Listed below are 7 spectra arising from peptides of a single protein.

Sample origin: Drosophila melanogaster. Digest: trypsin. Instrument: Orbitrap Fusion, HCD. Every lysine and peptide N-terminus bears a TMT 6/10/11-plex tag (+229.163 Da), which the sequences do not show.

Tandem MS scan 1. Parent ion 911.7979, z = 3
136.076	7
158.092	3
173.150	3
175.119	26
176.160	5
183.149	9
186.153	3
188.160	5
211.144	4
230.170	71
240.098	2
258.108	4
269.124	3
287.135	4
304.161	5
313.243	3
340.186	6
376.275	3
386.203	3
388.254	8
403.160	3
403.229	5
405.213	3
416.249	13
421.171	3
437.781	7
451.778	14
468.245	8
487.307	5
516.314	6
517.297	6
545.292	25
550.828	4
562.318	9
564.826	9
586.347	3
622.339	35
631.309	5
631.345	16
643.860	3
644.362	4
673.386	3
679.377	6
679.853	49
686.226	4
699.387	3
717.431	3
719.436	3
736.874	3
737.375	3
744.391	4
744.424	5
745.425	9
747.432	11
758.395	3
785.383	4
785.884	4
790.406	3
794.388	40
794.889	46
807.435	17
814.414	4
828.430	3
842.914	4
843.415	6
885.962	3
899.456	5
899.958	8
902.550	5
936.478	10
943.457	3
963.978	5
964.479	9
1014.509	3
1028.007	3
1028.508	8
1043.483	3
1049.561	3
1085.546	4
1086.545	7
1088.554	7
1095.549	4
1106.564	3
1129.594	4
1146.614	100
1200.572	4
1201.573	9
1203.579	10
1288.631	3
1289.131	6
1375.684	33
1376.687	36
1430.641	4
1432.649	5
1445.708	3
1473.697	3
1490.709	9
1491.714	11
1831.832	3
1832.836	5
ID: WEKPEDDGGDPIEQYLVER (high)
Explained peaks:
y9	1146.61
intact tag	230.17
b7^2	679.85
b10^2 M+1	794.89
b10^2	794.39
y12 M+1	1376.69
b6^2	622.34
y12	1375.68
y1	175.12
b2	545.29
y6	807.44
b3^2	451.78
b1	416.25
y13 M+1	1491.71
y7	936.48
y13	1490.71
b13^2 M+1	964.48
int PI-CO	183.15
b5^2	564.83
b12^2 M+1	899.96
a1	388.25
b14^2 M+1	1028.51
int PIEQ	468.25
y17-NH3^2	1086.55
Y immonium	136.08
b11^2 M+1	843.42
int PIE	340.19
y5	679.38
a2	517.30
y4	516.31
y16 M+1	1832.84
int EK	487.31
int PIEQY	631.31
b3	902.55
b13^2	963.98
b12^2	899.46
y3	403.23
y2	304.16
y2-NH3	287.14
b11^2	842.91
b10-H2O^2 M+1	785.88
int PI	211.14
int EQ	258.11
b10-H2O^2	785.38
y9-NH3	1129.59
int PIEQYL	744.39
b14^2	1028.01
int EQY-H2O	403.16
int QYL	405.21
y8	1049.56
y16	1831.83
y13-NH3	1473.70
int EQY	421.17
int KPED	699.39
y1-NH3	158.09
y3-NH3	386.20
y6-NH3	790.41
b9^2 M+1	737.38
b9^2	736.87
int EQ-H2O	240.10

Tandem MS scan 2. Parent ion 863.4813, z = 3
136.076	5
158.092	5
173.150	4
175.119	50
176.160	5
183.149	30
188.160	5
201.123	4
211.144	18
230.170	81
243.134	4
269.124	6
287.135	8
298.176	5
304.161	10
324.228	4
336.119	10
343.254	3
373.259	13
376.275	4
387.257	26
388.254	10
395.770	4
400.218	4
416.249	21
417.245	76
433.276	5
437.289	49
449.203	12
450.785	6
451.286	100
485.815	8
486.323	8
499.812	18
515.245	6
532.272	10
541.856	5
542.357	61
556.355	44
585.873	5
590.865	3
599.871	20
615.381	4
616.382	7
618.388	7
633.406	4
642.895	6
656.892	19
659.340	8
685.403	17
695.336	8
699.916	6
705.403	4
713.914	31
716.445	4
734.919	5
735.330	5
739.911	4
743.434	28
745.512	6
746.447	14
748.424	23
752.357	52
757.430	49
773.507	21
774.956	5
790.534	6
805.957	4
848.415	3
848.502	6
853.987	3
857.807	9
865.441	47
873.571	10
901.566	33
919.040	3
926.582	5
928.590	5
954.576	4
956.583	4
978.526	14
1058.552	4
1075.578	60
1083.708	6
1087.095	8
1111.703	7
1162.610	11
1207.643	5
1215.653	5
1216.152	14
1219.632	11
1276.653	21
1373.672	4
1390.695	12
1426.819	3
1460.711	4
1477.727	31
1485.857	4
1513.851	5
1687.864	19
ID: WKQPISNGGSPIIGYDIER (high)
Explained peaks:
b3^2	451.29
intact tag	230.17
y3	417.25
y9	1075.58
y6	752.36
y1	175.12
b10^2	757.43
y7	865.44
b5^2	556.36
b3	901.57
y14	1477.73
b9^2	713.91
int PI-CO	183.15
b2^2	387.26
b10-H2O^2	748.42
y12	1276.65
b2	773.51
b1	416.25
b6^2	599.87
b7^2	656.89
y16	1687.86
int PI	211.14
b4^2	499.81
b8^2	685.40
y8	978.53
int IGYD	449.20
y13	1390.70
y10	1162.61
y11	1219.63
int GYD	336.12
y4	532.27
y2	304.16
a3	873.57
a1	388.25
precursor-NH3^3	857.81
int KQ	486.32
y5	695.34
y2-NH3	287.14
y18^2	1087.10
int PIIGYD	659.34
b5	1111.70
a2	745.51
y4-NH3	515.25
a5	1083.71
int PIS	298.18
Y immonium	136.08
b10	1513.85
y1-NH3	158.09
y6-NH3	735.33
y13-NH3	1373.67
y3-NH3	400.22
int PII	324.23
int IE	243.13
b9-NH3^2	705.40
int IS	201.12
y9-NH3	1058.55
a10	1485.86
b11^2	805.96
y14-NH3	1460.71
y7-NH3	848.42
b13^2	919.04
b9	1426.82
b6-H2O^2	590.87
b12-NH3^2	853.99

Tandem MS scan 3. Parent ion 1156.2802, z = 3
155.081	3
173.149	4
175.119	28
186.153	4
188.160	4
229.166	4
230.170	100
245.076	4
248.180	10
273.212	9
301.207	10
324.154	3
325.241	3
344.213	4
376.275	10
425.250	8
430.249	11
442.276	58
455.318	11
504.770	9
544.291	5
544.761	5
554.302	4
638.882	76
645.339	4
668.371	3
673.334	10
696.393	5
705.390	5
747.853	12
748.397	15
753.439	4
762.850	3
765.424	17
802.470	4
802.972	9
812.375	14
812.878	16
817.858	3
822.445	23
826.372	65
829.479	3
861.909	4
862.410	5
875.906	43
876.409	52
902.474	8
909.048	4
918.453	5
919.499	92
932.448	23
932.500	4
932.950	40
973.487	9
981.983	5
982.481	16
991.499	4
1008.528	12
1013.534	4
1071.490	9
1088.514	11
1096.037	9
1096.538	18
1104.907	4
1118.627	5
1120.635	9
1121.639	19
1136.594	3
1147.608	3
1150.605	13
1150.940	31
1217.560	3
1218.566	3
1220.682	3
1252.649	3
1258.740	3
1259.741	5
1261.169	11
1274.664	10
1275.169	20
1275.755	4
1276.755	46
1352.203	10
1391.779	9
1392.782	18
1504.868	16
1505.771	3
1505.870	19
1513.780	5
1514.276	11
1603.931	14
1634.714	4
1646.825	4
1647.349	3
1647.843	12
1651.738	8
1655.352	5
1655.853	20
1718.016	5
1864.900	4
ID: AENESGRDEASFEVIVLDKPGPPEGPLR (high)
Explained peaks:
intact tag	230.17
y9	919.50
y10^2	638.88
b13^2	826.37
y4	442.28
b14^2 M+1	876.41
y10	1276.76
b14^2	875.91
b15^2 M+1	932.95
precursor-NH3^3 M+1	1150.94
y1	175.12
y8	822.45
b15^2	932.45
b19^2 M+1	1275.17
y12 M+1	1505.87
b18^2 M+1	1096.54
y7	765.42
y12	1504.87
y7-NH3	748.40
y13	1603.93
precursor-NH3^3	1150.61
int KP	455.32
b8	1088.51
b2	430.25
b4	673.33
b1	301.21
b19^2	1274.66
y11	1391.78
a1	273.21
b8-NH3	1071.49
b7	973.49
b18^2	1096.04
y9-NH3	902.47
y4-NH3	425.25
b13	1651.74
b8^2	544.76
y11^2	696.39
b3	544.29
b16^2	981.98
y13^2	802.47
b13-NH3	1634.71
a4	645.34
int DE	245.08
y6	668.37
int PPE	324.15
b9 M+1	1218.57
b9	1217.56
b13-NH3^2	817.86
y10-H2O	1258.74
int PG	155.08

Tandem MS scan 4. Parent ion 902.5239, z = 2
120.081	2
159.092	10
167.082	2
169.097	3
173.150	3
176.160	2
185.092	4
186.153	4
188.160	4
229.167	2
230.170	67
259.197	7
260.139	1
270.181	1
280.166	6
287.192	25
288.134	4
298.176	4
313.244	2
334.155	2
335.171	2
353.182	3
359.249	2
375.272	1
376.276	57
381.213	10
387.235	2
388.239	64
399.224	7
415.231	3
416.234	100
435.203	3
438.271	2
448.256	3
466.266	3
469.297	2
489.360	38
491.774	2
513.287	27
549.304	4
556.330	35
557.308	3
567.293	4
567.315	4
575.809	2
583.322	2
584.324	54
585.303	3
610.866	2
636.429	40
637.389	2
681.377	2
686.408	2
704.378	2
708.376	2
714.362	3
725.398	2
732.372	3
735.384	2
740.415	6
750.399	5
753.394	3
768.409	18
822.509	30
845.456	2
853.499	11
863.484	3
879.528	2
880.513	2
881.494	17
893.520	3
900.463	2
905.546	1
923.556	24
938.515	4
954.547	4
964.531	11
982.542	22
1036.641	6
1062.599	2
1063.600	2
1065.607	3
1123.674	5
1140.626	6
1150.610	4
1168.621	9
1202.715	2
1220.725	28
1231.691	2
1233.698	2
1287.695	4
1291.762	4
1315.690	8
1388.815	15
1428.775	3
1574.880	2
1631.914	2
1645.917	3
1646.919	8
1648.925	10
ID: GEPAPSLTWFLK (high)
Explained peaks:
b2	416.23
intact tag	230.17
a2	388.24
y1	376.28
b4	584.32
y3	636.43
y2	489.36
a4	556.33
y4	822.51
y8	1220.73
b3	513.29
b1	287.19
y5	923.56
b8	982.54
b6	768.41
b7	881.49
y10	1388.82
a7	853.50
b8-H2O	964.53
W immonium	159.09
b9	1168.62
b10	1315.69
int PSLT	399.22
a1	259.20
y6	1036.64
a9	1140.63
int PSL-H2O	280.17
a6	740.42
b6-H2O	750.40
y7	1123.67
int PSL	298.18
int TW	288.13
a8	954.55
int PS	185.09
a10	1287.70
y9	1291.76
b9-H2O	1150.61
int PAPSLT	567.32
b11	1428.78
precursor-H2O^2	893.52
int PSLTWF	732.37
int PSLTW	585.30
int TWF	435.20
int PAPS	353.18
int PA	169.10
b7-H2O	863.48
int PAPSL	466.27
int PS-H2O	167.08
b5	681.38
F immonium	120.08
y8-H2O	1202.72
int WF	334.16
y8^2	610.87
y1-NH3	359.25
y5-H2O	905.55
int TW-CO	260.14

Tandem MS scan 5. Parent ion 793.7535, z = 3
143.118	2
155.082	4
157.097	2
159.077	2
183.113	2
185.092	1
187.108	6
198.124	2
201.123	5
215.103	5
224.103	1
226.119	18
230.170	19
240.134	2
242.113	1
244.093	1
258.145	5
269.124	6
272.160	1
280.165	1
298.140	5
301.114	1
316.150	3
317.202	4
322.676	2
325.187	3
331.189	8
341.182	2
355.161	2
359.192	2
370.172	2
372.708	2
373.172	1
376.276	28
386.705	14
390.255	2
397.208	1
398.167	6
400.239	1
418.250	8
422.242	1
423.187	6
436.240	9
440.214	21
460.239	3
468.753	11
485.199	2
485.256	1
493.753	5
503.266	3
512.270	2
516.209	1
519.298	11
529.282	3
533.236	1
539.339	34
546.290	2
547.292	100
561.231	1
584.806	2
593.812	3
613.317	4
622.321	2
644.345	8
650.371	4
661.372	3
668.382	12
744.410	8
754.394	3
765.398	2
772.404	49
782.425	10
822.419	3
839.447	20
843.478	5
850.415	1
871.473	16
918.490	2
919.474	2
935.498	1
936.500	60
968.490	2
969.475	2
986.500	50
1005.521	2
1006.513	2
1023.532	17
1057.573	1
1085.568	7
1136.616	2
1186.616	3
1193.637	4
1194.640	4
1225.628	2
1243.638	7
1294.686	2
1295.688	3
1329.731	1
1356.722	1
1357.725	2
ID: STEPQVDVTGLSPGNEYK (high)
Explained peaks:
b3	547.29
y6	936.50
b7	986.50
b5	772.40
y2	539.34
y1	376.28
int PQVD	440.21
y5	839.45
intact tag	230.17
int PQ	226.12
y7	1023.53
b6	871.47
y3	668.38
y6^2	468.75
a3	519.30
y4	782.43
b2	418.25
a5	744.41
b4	644.35
b8	1085.57
b10	1243.64
int PGN	269.12
int PGNE	398.17
int VD-CO	187.11
int VD	215.10
a6	843.48
int VT	201.12
int DVT-H2O	298.14
int VTG	258.15
b1	317.20
y3-H2O	650.37
y9 M+1	1194.64
y9	1193.64
int PG	155.08
b3-H2O	529.28
b9	1186.62
y5-NH3	822.42
y6-NH3^2	460.24
int DVT	316.15
y7-H2O^2	503.27
int PQV	325.19
b5-H2O	754.39
y10 M+1	1295.69
y6-NH3	919.47
int EPQ	355.16
y10	1294.69
int TGLS	359.19
int VTG-H2O	240.13
b7-NH3	969.48
int SP-CO	157.10
y4-NH3	765.40
b11 M+1	1357.73
int VT-H2O	183.11
y7-NH3	1006.51
y8	1136.62
y6-H2O	918.49
a2	390.26
b10-H2O	1225.63
y7-H2O	1005.52
int TG	159.08
int PQ-CO	198.12
y7^2	512.27
b7-H2O	968.49
int NE	244.09
int SPG-H2O	224.10
int TGL	272.16
int PGNEY	561.23
int SPG	242.11
int SP	185.09
b11	1356.72
b2-H2O	400.24
a8	1057.57
int DVTG	373.17
int GNE	301.11

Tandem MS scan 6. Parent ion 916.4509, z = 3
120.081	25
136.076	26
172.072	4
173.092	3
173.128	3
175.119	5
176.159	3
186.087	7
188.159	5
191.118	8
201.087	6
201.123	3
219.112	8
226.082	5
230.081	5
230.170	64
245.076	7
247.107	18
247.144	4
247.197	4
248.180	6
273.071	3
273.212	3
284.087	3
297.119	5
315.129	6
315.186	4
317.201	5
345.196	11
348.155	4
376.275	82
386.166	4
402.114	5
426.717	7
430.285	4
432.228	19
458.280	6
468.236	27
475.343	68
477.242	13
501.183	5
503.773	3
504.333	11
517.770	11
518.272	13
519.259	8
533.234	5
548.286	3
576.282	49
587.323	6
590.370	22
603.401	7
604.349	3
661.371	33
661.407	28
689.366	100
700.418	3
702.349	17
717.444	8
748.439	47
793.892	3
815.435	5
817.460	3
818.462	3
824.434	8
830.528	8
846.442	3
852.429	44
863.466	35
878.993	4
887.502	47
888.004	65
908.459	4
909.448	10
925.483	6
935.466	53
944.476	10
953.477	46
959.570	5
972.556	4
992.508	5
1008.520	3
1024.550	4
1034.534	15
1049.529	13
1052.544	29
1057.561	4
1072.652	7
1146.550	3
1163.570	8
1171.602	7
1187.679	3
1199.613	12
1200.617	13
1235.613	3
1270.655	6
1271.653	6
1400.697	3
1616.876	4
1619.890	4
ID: SDSGIYTVFAENANGEDSADVK (high)
Explained peaks:
b5	689.37
y1	376.28
y2	475.34
intact tag	230.17
b7-H2O	935.47
b4	576.28
y5	748.44
b7	953.48
b6	852.43
y6	863.47
a5	661.37
b8	1052.54
y4	661.41
Y immonium	136.08
F immonium	120.08
y3	590.37
b2	432.23
b8-H2O	1034.53
b9 M+1	1200.62
y8	1049.53
b9	1199.61
int FA	219.11
y9	1163.57
a6	824.43
int FA-CO	191.12
b3	519.26
int ED	245.08
int NA	186.09
a7	925.48
int AEN	315.13
int AE	201.09
b10 M+1	1271.65
b10	1270.66
int AEN-H2O	297.12
b1	317.20
y7	992.51
a8	1024.55
int AENA	386.17
int VF	247.14
int NG	172.07
int FAE	348.16
y6-NH3	846.44
int TV	201.12
int TV-CO	173.13
int AE-CO	173.09
a4	548.29
y9-NH3	1146.55

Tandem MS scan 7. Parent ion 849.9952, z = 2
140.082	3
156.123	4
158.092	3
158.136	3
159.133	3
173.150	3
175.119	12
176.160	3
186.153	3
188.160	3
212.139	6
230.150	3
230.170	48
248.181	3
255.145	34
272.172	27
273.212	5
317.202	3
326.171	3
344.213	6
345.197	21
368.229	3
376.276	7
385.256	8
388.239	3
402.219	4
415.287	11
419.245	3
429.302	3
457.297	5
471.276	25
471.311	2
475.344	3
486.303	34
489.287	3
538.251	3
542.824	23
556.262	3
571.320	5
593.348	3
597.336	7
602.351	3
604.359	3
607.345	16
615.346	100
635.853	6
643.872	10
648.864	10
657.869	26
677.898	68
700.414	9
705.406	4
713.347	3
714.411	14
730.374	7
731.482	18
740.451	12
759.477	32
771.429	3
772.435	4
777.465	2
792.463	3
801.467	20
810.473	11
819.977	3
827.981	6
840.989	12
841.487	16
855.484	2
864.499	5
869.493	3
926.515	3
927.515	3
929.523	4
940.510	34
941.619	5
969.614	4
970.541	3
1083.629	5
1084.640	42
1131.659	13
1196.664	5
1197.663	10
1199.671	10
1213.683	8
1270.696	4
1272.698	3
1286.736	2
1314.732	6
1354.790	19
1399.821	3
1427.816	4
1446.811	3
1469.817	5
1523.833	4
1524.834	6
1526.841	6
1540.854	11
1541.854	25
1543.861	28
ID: DGKPIDETLPR (high)
Explained peaks:
y5	615.35
y10^2	677.90
intact tag	230.17
b6	1084.64
y2-NH3	255.15
y8	940.51
y4	486.30
b3	759.48
y2	272.17
b8^2	657.87
b6^2	542.82
b1	345.20
y10	1354.79
a3	731.48
b7^2	607.35
precursor-NH3^2	841.49
b9^2	714.41
y1	175.12
precursor-H2O^2	840.99
int GK	415.29
b8-H2O^2	648.86
b7	1213.68
y3	385.26
y5-H2O	597.34
y6	730.37
b8	1314.73
b7-NH3	1196.66
a5	941.62
b9	1427.82
b9-H2O^2	705.41
b5	969.61
b2	402.22
y3-NH3	368.23
y1-NH3	158.09
a9	1399.82
y6-NH3	713.35
a1	317.20
int PID	326.17
int PIDET	556.26
a8	1286.74

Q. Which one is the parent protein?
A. Bent, isoform F (bt, D1YSG0).